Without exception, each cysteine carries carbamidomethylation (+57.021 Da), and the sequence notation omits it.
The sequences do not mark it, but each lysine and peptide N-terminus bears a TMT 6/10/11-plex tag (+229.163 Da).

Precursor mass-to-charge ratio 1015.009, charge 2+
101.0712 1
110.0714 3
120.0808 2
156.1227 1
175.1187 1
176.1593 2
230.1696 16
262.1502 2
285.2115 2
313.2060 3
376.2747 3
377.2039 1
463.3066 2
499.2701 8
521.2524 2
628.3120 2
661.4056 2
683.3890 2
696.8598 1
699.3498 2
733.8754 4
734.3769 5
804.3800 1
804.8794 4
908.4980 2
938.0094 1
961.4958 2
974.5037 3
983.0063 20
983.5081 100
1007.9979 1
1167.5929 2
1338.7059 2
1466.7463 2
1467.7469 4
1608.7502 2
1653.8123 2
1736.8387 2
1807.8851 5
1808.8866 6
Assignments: no ion series assigned
Proposed sequence: unidentified
Measured neutral mass: 2028.003 Da

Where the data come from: Sample organism: Mus musculus. Conditions of this sample: material: CD4+ T cell blasts; extract: streptavidin affinity purification; mixed: p110δ-AviTag vs control pull-down, unstimulated vs TCR-stimulated. Proteins were digested with trypsin. Instrument and fragmentation method: Q Exactive Plus, HCD.